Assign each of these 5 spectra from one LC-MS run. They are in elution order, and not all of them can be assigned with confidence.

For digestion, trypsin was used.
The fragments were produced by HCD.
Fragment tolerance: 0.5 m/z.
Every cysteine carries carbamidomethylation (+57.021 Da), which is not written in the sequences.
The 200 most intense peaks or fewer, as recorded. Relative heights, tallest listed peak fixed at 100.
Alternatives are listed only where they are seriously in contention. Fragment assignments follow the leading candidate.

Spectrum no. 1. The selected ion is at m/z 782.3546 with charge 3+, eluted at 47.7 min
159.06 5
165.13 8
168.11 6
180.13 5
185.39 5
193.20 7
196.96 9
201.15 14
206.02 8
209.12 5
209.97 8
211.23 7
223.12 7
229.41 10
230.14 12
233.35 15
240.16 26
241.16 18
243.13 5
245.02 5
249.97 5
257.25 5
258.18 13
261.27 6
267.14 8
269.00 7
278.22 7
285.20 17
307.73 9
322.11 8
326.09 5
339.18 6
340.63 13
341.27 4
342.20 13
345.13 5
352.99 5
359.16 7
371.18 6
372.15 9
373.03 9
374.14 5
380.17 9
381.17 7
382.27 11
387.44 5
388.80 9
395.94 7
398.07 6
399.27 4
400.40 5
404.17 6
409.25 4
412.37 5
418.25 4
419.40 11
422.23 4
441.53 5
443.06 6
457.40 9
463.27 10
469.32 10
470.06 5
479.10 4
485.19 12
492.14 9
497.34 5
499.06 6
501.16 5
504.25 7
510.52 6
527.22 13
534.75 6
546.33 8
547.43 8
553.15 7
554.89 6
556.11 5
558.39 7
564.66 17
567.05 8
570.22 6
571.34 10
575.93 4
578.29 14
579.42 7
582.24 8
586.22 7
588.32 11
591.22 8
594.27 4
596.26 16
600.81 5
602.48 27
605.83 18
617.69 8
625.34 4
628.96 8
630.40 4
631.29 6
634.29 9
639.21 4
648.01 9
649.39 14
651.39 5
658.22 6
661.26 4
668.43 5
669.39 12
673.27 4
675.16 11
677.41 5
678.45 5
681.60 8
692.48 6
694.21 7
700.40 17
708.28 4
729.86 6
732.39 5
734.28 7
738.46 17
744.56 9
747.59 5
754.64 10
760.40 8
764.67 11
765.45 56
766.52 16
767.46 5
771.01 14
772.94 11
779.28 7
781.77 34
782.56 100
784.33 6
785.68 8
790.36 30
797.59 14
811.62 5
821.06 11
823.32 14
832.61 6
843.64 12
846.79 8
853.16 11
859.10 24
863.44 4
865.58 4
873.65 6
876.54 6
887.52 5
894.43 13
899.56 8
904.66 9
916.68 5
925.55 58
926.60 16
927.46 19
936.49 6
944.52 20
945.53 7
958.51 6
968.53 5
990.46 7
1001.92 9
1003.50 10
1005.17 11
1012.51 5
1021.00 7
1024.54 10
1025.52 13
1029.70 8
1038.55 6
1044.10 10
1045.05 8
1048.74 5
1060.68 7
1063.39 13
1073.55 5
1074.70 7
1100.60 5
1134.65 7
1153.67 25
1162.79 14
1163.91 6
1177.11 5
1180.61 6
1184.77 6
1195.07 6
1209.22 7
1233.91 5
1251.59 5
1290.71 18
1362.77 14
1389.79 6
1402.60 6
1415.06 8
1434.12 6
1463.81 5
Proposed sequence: unknown

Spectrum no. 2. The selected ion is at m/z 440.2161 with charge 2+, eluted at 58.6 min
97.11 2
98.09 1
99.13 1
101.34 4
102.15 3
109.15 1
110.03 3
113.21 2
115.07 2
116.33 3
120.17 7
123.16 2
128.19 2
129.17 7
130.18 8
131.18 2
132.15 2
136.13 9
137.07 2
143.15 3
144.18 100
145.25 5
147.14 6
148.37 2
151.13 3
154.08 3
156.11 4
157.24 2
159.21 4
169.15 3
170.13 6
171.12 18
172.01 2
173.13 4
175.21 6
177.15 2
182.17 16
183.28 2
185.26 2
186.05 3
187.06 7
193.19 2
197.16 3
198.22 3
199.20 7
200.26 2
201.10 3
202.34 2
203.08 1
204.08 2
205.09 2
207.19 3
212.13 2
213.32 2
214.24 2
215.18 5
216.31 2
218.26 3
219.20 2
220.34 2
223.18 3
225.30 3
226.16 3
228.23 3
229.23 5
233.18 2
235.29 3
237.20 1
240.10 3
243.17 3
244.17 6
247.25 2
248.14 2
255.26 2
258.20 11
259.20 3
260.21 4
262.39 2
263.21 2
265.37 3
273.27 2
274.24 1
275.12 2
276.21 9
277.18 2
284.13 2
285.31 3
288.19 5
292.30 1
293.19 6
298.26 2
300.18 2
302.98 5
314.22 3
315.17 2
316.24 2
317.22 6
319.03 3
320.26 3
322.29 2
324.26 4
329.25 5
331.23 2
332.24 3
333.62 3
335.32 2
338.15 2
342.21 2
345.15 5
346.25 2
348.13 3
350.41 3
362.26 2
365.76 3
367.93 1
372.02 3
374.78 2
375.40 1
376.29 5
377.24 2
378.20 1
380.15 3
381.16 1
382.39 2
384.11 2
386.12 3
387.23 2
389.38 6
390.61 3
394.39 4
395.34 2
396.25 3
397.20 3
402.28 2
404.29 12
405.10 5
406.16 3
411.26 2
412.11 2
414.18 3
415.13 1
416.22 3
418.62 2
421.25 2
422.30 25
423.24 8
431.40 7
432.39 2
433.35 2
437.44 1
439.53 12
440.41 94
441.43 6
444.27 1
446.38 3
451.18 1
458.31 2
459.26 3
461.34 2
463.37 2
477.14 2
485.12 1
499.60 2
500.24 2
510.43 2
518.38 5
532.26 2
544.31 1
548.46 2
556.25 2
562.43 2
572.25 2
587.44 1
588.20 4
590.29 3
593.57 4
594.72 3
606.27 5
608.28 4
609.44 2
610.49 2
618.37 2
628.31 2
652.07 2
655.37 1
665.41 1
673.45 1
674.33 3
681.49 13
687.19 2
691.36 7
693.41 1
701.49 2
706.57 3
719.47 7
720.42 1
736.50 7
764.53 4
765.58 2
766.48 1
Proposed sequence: no reliable match

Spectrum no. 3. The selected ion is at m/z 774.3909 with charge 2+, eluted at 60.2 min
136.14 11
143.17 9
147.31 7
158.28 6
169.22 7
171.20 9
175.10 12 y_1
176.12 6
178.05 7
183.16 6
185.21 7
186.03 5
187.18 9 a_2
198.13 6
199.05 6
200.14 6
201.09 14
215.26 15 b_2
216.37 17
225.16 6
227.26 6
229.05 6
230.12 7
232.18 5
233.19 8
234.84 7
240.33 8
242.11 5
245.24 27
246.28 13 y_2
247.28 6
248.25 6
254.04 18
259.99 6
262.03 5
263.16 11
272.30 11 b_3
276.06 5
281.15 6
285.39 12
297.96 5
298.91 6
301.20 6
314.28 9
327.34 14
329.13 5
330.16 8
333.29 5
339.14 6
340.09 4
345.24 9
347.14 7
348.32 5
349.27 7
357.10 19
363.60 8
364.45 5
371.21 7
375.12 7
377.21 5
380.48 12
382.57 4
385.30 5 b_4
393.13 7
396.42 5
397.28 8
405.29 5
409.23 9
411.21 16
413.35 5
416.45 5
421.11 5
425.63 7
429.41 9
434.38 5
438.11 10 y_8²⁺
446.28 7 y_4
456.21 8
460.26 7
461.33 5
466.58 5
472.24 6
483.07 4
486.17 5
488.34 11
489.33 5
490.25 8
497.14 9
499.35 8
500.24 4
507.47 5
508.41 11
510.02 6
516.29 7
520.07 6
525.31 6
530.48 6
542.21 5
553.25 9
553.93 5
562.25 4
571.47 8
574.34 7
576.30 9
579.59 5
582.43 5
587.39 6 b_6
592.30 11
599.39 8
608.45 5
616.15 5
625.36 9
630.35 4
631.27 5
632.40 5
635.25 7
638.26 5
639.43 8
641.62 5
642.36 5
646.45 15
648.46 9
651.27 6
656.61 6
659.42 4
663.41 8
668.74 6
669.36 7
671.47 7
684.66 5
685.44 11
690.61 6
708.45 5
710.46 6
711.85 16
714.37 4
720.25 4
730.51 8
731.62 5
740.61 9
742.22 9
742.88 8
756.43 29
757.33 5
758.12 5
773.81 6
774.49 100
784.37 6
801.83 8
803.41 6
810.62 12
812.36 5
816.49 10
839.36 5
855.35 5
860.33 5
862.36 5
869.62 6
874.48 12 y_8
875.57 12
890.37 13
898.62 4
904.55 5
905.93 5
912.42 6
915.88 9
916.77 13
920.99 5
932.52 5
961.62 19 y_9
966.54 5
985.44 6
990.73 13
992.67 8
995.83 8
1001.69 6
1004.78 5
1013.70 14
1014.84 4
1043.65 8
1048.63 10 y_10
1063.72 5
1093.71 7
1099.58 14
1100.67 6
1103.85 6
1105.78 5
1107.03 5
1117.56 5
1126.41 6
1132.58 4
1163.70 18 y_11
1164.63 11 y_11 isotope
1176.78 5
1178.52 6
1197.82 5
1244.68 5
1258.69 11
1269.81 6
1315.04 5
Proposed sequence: ITGIDSSPAM[+15.9949]IAEAR
Match confidence: high
Mods: oxidation on M10; Precursor mass error: +0.7 ppm; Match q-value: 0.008

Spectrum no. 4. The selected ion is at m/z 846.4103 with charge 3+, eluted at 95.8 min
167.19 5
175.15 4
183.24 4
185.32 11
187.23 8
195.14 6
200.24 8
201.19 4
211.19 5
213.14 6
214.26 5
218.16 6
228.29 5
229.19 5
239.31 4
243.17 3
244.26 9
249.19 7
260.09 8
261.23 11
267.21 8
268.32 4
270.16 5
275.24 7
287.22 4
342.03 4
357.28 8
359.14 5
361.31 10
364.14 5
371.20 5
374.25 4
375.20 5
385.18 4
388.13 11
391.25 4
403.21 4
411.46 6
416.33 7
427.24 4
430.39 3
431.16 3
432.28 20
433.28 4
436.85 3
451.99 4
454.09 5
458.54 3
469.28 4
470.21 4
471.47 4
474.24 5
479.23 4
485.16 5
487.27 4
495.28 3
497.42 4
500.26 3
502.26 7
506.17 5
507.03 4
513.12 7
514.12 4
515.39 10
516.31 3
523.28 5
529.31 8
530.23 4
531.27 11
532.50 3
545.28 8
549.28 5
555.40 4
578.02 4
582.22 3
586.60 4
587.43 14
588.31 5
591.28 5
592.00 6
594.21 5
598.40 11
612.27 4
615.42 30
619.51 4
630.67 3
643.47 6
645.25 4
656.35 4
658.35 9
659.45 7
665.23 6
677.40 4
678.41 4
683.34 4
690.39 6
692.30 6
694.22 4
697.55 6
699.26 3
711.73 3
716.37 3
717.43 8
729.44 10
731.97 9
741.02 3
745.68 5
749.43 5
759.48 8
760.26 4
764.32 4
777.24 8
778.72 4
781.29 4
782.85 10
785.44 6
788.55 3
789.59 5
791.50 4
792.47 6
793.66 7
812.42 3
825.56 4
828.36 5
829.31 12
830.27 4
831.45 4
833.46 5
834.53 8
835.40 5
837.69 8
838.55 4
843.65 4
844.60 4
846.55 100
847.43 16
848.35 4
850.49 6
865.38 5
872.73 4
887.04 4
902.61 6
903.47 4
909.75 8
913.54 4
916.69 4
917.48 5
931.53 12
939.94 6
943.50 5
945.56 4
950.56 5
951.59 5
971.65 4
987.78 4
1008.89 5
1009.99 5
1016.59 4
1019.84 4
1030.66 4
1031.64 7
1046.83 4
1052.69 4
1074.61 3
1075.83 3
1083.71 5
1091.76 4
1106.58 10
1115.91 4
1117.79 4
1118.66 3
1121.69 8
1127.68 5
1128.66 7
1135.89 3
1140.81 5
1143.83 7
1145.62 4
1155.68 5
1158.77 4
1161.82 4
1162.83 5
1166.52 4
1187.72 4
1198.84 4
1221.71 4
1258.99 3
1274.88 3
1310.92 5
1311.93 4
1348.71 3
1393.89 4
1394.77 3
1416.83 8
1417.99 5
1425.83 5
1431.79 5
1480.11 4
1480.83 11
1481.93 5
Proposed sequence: none found

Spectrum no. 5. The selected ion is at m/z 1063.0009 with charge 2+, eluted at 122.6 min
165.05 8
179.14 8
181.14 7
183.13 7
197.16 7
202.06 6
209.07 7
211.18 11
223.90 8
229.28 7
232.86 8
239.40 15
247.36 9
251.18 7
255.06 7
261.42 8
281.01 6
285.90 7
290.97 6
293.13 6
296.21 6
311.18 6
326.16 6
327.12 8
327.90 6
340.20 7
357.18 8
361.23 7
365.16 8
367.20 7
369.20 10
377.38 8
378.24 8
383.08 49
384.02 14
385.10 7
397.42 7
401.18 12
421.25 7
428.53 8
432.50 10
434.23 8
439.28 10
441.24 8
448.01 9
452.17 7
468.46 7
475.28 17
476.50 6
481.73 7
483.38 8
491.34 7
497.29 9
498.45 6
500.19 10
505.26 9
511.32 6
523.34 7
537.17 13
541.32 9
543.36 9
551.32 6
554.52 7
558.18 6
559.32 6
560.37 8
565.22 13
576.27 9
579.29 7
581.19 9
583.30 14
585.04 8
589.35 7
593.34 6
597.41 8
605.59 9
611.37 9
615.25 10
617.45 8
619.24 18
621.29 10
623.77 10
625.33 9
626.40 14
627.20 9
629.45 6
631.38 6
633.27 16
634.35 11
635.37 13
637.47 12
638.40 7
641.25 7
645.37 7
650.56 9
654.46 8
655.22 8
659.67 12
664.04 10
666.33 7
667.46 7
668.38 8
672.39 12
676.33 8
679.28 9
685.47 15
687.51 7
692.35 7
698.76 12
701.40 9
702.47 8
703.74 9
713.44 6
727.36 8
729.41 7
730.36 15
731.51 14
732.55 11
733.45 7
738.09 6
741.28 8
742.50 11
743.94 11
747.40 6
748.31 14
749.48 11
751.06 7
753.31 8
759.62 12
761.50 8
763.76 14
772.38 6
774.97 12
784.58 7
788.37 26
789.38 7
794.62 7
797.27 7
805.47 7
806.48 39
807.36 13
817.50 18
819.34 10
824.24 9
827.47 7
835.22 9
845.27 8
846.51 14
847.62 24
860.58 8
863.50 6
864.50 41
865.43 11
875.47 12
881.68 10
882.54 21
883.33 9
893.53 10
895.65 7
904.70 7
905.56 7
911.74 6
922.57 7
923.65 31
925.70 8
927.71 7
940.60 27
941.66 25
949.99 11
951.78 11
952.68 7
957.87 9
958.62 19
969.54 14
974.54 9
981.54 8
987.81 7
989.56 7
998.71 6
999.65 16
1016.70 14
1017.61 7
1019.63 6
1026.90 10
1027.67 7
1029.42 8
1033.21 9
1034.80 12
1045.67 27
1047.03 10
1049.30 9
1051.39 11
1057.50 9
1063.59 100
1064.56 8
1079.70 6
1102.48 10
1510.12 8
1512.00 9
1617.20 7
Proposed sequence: unknown